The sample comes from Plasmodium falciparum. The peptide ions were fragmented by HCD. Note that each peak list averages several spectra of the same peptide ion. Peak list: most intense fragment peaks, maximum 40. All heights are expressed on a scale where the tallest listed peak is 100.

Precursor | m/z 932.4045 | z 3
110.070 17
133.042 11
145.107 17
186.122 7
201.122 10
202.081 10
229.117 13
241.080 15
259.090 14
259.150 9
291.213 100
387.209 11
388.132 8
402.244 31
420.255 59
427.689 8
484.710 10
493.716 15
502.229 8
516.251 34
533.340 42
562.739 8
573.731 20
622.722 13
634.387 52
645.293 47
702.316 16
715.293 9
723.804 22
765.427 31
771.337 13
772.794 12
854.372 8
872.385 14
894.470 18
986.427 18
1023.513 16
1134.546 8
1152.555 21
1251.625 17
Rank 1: (itraq4)-NQEEGS(ph)TNC(cam)SNVVEEEMTLEK(itraq4) [0.85]; alternatively (itraq4)-NQEEGST(ph)NC(cam)SNVVEEEMTLEK(itraq4) [0.15]
Modified residues: an iTRAQ 4-plex tag on the N-terminus, phosphorylation on S6, carbamidomethylation on C9 and an iTRAQ 4-plex tag on K21
Chemical formula: C103[13C]6H180N29[15N]2O48PS2
Matched intensity: 80%
Bonds covered: 14 of 20
Order taken from the database: S6-V12
Ions assigned for the first candidate: 291.213 y1 | 420.255 y2 | 533.340 y3 | 634.387 y4 | 765.427 y5 | 894.470 y6 | 1023.513 y7 | 1152.555 y8 | 1251.625 y9 | 259.150 b1 | 387.209 b2 | 516.251 b3 | 645.293 b4 | 702.316 b5 | 402.244 y2-H2O | 1134.546 y8-H2O | 771.337 b6-H3PO4 | 872.385 b7-H3PO4 | 986.427 b8-H3PO4 | 201.122 internal VE-CO | 202.081 internal SN | 229.117 internal VE | 241.080 internal EE-H2O | 259.090 internal EE | 388.132 internal EEE | 133.042 C(cam) immonium | 145.107 whole tag